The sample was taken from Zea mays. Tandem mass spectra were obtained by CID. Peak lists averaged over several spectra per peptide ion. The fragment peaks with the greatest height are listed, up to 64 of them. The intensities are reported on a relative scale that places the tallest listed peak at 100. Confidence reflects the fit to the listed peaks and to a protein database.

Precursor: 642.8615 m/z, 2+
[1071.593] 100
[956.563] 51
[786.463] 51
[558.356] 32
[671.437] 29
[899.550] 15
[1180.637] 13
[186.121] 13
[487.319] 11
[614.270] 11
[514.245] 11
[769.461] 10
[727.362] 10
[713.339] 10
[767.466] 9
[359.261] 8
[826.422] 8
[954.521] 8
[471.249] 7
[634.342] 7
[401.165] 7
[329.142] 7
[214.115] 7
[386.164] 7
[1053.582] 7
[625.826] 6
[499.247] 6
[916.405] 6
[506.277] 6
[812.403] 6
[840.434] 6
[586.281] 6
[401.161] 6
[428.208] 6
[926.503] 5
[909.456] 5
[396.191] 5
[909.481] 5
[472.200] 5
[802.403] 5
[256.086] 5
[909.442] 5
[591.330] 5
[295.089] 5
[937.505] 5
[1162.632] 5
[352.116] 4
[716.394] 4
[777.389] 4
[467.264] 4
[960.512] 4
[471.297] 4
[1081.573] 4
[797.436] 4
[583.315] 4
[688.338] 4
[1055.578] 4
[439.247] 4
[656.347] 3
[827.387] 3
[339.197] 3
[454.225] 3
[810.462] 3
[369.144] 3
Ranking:
#1 NVDGLDIAQLVK (confidence 99%)
Modifications: none | Calculated mass: 1283.7085 Da | Bond coverage: 8 of 11 | Species: Zea mays | Order not shown by the fragments: N1-V2, L10-K12
Identified fragments:
- y10, 1071.593
- y9, 956.563
- y7, 786.463
- y5, 558.356
- y6, 671.437
- y8, 899.550
- a2, 186.121
- y4, 487.319
- b6, 614.270
- b7, 727.362
- y3, 359.261
- a5, 471.249
- parent-NH3++, 634.342
- b3, 329.142
- b2, 214.115
- b4, 386.164
- y10-H2O, 1053.582
- b5, 499.247
- a6, 586.281
- int DGLD, 401.161
- int DIAQ, 428.208